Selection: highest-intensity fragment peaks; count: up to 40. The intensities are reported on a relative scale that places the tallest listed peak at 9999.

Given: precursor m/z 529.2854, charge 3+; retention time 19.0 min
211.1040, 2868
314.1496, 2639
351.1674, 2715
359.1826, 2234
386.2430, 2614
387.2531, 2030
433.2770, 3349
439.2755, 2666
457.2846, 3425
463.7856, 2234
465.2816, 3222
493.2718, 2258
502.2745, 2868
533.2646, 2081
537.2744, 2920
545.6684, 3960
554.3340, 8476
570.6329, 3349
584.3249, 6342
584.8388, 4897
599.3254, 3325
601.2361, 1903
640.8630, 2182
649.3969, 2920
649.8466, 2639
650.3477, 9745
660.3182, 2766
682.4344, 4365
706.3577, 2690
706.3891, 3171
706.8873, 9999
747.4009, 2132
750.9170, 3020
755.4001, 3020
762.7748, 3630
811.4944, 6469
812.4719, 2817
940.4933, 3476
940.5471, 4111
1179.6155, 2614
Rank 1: SSLMNLEEKPAPAAK, confident, 99%
Modifications: none | Theoretical neutral mass: 1584.8181 Da | Precursor error: +10.2 ppm | Matched intensity: 22% | Backbone bonds with an ion: 7 of 14 | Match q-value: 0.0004 | From protein: Apolipoprotein A-II (Apoa2, P09813) | Species: Mus musculus | Measured neutral mass: 1584.834 Da
Fragment ions: y4 at 386.24, y5 at 457.28, y6 at 554.33, y11²⁺ at 584.32, y12²⁺ at 649.85, y7 at 682.43, y13²⁺ at 706.39

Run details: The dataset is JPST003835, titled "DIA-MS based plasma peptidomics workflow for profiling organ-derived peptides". The sample derives from Mus musculus. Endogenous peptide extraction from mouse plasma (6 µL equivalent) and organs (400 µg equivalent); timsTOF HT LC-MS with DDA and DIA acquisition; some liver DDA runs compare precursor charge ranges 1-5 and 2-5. Recorded for this sample: material: liver; extract: endogenous peptide extract. No protease was used to prepare these peptides. The peptides were measured on timsTOF HT.